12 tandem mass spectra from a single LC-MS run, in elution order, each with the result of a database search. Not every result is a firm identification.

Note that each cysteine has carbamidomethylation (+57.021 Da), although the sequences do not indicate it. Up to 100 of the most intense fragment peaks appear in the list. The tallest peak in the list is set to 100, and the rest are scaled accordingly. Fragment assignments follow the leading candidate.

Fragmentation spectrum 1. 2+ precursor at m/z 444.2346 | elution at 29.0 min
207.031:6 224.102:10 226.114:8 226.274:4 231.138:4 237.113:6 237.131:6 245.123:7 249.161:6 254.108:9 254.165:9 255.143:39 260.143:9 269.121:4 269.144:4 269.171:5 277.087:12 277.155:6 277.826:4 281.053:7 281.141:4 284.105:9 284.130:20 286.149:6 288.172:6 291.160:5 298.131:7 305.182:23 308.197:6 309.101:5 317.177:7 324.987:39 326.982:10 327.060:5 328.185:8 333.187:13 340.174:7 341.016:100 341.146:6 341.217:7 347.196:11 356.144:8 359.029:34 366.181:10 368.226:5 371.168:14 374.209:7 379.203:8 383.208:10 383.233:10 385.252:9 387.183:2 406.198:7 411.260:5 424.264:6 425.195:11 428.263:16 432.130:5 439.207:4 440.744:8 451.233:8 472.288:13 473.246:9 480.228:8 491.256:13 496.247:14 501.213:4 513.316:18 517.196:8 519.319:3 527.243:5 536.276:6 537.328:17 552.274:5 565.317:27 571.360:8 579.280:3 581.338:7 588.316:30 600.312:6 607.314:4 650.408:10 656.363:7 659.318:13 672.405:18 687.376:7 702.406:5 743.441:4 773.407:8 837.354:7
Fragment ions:
m/z 305.182: y3 +SAK
m/z 491.256: y4 +W
m/z 588.316: y5 +P
m/z 687.376: y6 +V
m/z 473.246: y4-H2O
m/z 237.131: y4-H2O^2
m/z 286.149: y5-NH3^2
m/z 379.203: b4-H2O
Suggested sequence: AEVPWSAK
Reliability: moderate

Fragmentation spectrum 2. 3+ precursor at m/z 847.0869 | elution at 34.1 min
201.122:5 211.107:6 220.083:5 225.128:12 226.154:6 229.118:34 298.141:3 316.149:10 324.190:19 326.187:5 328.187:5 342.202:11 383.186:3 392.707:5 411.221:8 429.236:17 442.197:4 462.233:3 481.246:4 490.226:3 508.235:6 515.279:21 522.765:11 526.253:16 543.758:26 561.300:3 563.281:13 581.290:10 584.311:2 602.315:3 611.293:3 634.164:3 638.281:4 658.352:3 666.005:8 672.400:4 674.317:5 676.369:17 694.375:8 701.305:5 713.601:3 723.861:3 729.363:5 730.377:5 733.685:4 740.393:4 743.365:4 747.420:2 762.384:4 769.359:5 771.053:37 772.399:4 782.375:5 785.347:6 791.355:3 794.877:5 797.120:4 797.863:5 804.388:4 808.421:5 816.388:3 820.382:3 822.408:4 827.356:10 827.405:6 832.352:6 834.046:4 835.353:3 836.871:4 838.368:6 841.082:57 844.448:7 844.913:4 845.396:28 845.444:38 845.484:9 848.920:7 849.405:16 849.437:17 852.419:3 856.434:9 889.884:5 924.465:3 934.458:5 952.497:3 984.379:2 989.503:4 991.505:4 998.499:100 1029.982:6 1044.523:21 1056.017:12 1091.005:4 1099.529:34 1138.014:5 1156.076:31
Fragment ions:
m/z 729.363: y6
m/z 1044.523: y9 +PFA
m/z 522.765: y9^2
m/z 743.365: y13^2
m/z 998.499: y18^2
m/z 1099.529: y20^2 +SD
m/z 1156.076: y21^2 +I
m/z 771.053: y21^3
m/z 229.118: b2 +EV
m/z 342.202: b3 +I
m/z 429.236: b4 +S
m/z 1056.017: b19^2
m/z 989.503: y18-H2O^2
m/z 1091.005: y20-NH3^2
m/z 211.107: b2-H2O
m/z 324.190: b3-H2O
m/z 411.221: b4-H2O
m/z 526.253: b5-H2O
m/z 201.122: a2
m/z 841.082: parent-H2O^3
m/z 226.154: PK internal
m/z 298.141: ISD-H2O internal
m/z 316.149: ISD internal
Suggested sequence: EVISDPSTPKPNTEPFAHYPQGK
Reliability: high
Mods: none
Formula: C114H171N29O37
Precursor error: -0.1 ppm
Share of listed intensity explained: 48%
Organism: Arabidopsis thaliana

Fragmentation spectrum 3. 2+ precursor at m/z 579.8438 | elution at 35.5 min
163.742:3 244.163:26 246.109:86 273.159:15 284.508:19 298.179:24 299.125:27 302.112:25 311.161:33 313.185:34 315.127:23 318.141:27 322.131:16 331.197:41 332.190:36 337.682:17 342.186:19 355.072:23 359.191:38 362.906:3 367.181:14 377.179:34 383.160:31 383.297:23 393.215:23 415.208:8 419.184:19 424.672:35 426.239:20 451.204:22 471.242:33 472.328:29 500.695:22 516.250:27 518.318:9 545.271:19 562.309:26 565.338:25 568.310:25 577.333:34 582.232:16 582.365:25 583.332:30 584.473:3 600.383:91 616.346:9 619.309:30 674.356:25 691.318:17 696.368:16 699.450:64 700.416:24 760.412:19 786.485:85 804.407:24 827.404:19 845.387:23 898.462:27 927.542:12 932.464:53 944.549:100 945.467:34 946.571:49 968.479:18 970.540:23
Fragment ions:
m/z 472.328: y4
m/z 600.383: y5 +Q
m/z 699.450: y6 +V
m/z 786.485: y7 +S
m/z 944.549: y9 +GT
m/z 244.163: a3
m/z 246.109: GTS internal
Suggested sequence: LTGTSVQILAR
Reliability: moderate

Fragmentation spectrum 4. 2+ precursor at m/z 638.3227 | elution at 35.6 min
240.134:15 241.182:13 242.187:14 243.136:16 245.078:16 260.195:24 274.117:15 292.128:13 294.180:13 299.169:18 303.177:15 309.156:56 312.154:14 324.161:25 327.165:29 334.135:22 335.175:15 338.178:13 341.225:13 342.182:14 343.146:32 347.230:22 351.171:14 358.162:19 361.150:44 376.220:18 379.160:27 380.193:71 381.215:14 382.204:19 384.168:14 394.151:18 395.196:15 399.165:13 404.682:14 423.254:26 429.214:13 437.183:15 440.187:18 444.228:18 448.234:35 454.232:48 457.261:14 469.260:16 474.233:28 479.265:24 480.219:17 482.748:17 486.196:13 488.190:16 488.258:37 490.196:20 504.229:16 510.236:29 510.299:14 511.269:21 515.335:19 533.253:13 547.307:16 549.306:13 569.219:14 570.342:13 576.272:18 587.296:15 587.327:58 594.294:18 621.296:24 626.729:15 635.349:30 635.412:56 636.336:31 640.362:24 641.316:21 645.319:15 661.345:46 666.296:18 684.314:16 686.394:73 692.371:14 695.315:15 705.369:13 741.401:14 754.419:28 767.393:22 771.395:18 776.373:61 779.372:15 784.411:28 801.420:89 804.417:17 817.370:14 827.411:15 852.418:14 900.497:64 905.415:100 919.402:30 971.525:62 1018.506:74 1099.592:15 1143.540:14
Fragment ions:
m/z 448.234: y3 +ICR
m/z 547.307: y4 +V
m/z 661.345: y5 +N
m/z 776.373: y6 +D
m/z 905.415: y7 +E
m/z 1018.506: y8 +I
m/z 594.294: y10-NH3^2
m/z 240.134: b3-H2O
Suggested sequence: ASVIEDNVICR
Reliability: high
Mods: only the fixed ones
Formula: C52H90N16O19S
Precursor error: +1.5 ppm
Share of listed intensity explained: 15%

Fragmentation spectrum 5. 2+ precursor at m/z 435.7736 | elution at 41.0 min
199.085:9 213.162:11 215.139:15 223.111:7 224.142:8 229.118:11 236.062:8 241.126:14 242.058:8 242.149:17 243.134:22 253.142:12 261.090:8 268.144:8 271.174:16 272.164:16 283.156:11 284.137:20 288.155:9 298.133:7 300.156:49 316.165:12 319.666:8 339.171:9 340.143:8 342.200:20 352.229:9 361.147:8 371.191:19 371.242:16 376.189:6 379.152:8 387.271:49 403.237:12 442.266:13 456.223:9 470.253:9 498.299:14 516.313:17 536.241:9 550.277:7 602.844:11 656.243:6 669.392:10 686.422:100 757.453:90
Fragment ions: -
Suggested sequence: unassigned

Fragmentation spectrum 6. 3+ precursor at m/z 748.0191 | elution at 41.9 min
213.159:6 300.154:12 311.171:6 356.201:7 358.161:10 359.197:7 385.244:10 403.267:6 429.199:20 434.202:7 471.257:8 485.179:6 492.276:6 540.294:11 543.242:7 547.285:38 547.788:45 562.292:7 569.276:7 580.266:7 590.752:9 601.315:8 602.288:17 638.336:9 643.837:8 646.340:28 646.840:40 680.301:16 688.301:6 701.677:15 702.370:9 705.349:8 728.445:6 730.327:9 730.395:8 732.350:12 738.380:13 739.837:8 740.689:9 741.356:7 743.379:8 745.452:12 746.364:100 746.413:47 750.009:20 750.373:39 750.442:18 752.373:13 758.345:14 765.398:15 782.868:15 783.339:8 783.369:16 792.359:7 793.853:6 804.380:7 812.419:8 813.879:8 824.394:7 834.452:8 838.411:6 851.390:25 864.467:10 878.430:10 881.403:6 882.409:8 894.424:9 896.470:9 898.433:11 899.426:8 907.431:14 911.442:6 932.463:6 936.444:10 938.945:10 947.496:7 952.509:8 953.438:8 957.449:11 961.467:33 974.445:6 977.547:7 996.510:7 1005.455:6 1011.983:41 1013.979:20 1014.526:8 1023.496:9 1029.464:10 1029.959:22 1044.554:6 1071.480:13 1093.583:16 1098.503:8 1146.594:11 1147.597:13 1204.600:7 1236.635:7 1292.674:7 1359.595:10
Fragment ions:
m/z 896.470: y7
m/z 1359.595: y11
m/z 680.301: y11^2
m/z 758.345: y13^2 +GV
m/z 907.431: y16^2 +INA
m/z 1029.464: y18^2 +DE
m/z 300.154: b3 +ALD
m/z 429.199: b4 +E
m/z 898.433: y16-H2O^2
m/z 1029.959: y18^2 M+1
Suggested sequence: ALDEINAGVCDGMTYEEVKK
Reliability: moderate

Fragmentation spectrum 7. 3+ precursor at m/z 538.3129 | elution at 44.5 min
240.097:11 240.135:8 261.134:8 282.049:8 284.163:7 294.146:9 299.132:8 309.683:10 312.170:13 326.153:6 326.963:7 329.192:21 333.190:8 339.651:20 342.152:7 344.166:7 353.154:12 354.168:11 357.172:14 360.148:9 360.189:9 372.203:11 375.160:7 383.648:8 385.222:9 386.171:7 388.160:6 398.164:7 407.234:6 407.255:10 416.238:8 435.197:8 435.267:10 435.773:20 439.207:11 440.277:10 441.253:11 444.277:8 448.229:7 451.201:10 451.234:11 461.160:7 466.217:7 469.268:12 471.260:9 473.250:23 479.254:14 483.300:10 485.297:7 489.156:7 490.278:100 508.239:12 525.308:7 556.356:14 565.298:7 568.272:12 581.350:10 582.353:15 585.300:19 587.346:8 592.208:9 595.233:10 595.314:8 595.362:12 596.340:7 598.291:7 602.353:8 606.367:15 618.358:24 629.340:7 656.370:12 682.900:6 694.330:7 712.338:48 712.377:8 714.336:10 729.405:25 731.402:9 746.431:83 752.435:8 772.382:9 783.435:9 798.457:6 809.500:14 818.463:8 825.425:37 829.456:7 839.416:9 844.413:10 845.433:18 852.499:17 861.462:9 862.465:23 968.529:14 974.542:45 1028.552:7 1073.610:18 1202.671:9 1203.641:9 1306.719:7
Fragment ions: -
Suggested sequence: unknown
Several fragments fit a peptide of similar m/z: AVLQEVLDQKPAFR/3 at m/z 538.64, with y4 490.278, y6 746.431, y7 861.462, y8 974.542, y9 1073.610

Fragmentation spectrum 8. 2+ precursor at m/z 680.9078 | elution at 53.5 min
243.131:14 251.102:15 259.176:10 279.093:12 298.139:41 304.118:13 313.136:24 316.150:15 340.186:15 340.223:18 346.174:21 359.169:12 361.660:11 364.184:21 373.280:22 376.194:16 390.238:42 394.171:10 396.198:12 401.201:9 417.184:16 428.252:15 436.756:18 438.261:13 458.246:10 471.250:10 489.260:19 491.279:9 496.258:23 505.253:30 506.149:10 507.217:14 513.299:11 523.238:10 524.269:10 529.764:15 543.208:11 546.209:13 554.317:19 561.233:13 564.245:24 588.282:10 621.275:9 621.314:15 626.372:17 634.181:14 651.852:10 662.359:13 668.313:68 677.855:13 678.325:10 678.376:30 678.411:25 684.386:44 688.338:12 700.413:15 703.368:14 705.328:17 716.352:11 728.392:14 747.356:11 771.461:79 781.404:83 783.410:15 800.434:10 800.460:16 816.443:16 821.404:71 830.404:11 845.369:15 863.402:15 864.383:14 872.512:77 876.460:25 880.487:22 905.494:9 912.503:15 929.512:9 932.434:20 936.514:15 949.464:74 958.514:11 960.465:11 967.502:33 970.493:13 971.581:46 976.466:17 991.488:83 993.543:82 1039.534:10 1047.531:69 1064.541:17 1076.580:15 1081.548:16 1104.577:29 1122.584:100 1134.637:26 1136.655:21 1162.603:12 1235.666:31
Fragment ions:
m/z 771.461: y7
m/z 872.512: y8 +T
m/z 436.756: y8^2
m/z 971.581: y9 +V
m/z 1134.637: y10 +Y
m/z 390.238: b3 +LLY
m/z 816.443: b7
m/z 428.252: y8-NH3^2
Suggested sequence: LLYVTPELIATK
Reliability: high
Mods: none
Formula: C65H109N13O18
Precursor error: -0.2 ppm
Share of listed intensity explained: 14%

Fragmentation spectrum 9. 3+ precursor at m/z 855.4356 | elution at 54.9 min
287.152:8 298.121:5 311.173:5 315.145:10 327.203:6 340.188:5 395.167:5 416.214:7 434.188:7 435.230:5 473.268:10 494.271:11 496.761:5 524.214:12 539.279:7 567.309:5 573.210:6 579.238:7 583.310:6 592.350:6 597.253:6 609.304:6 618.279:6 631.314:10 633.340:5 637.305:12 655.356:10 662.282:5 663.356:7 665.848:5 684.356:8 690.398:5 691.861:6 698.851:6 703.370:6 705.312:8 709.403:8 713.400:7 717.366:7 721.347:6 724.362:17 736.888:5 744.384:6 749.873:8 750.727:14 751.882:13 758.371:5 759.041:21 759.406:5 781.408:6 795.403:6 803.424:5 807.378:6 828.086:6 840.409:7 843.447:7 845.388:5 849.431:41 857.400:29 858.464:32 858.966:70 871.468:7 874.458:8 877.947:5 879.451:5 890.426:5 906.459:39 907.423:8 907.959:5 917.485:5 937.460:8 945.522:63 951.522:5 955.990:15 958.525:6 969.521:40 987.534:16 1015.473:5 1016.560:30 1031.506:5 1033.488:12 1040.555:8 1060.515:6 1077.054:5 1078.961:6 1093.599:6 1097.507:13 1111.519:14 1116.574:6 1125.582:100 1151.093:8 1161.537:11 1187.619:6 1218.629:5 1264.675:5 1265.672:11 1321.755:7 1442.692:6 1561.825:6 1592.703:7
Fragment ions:
m/z 709.403: y7
m/z 721.347: y13^2
m/z 877.947: y16^2 +SLL
m/z 906.459: y17^2 +G
m/z 955.990: y18^2 +V
m/z 1077.054: y20^2 +EL
m/z 1125.582: y21^2 +P
m/z 750.727: y21^3
m/z 1218.629: y22^2 +W
m/z 315.145: b2 +QW
m/z 874.458: y17-CH4SO^2
m/z 1116.574: y21-H2O^2
m/z 298.121: b2-NH3
m/z 395.167: b3-NH3
m/z 524.214: b4-NH3
m/z 637.305: b5-NH3
m/z 287.152: a2
m/z 849.431: parent-H2O^3
m/z 340.188: PEL internal
m/z 583.310: PELVGS internal
Suggested sequence: QWPELVGSLLNNM(ox)TQQGSPAHLK
Reliability: high
Mods: oxidation on M13
Formula: C112H178N32O35S
Precursor error: -0.1 ppm
Share of listed intensity explained: 28%

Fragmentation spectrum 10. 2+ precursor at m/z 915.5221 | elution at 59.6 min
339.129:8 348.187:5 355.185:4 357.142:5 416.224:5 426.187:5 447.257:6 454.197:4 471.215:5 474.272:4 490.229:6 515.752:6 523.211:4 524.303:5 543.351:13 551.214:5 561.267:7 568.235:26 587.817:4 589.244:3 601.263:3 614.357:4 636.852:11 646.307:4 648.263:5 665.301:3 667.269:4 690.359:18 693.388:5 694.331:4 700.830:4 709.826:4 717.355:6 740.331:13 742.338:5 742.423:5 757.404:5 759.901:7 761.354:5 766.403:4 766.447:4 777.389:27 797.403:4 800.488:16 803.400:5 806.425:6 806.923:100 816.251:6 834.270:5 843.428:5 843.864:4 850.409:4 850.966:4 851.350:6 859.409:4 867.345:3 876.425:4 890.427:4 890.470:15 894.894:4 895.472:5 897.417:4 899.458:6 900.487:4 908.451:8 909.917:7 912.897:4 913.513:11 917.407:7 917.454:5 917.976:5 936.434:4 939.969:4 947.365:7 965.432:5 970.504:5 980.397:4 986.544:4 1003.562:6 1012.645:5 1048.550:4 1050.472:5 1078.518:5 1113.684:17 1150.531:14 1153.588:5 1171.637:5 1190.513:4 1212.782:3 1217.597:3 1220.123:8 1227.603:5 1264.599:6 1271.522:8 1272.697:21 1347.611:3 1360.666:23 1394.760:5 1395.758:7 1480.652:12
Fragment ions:
m/z 543.351: y5
m/z 800.488: y8 +GTV
m/z 1012.645: y10 +VL
m/z 1113.684: y11 +T
m/z 490.229: b4
m/z 561.267: b5 +A
m/z 717.355: b7 +GV
m/z 601.263: b6-NH3
m/z 899.458: b9-H2O
Suggested sequence: FVQDAGVTVLGTVPSLVK
Reliability: high
Mods: none
Formula: C84H140N20O25
Precursor error: -0.1 ppm
Share of listed intensity explained: 11%
Organism: Arabidopsis thaliana

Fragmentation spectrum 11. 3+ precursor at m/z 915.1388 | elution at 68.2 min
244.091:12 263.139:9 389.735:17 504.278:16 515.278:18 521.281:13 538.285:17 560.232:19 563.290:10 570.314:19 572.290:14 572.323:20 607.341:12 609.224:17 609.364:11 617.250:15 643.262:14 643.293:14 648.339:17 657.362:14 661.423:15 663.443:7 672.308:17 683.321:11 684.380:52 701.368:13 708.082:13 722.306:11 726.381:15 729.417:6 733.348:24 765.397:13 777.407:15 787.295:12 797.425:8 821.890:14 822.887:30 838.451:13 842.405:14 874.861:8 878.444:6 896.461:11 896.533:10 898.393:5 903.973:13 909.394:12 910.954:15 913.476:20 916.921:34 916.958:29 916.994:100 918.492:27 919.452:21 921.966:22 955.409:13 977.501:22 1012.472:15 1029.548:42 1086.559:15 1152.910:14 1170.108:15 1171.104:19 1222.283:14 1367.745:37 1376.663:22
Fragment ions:
m/z 504.278: y5
m/z 1029.548: y10
m/z 515.278: y10^2
m/z 1367.745: y13 +PIQ
m/z 684.380: y13^2
m/z 1170.108: y22^2
m/z 1376.663: b13
m/z 570.314: y11-H2O^2
m/z 797.425: y15-H2O^2
Suggested sequence: GVFTPAPSPYDMLPIQSPELVGSVNK
Reliability: low

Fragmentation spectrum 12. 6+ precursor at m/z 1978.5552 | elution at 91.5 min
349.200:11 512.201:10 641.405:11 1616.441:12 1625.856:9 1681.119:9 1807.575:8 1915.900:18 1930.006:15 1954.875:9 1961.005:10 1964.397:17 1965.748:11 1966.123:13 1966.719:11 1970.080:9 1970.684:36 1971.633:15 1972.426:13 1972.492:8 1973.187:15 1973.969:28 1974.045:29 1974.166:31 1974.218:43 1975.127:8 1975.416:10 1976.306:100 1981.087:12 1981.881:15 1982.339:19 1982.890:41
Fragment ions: -
Suggested sequence: no confident match

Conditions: Taxonomy: Arabidopsis thaliana. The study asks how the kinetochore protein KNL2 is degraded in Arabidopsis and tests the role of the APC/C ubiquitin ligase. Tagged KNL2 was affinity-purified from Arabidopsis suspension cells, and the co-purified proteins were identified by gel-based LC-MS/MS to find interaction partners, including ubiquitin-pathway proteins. Sample details: extract: IgG bead affinity purification, in-gel tryptic digest. The digest was prepared with trypsin. Instrument used: maXis.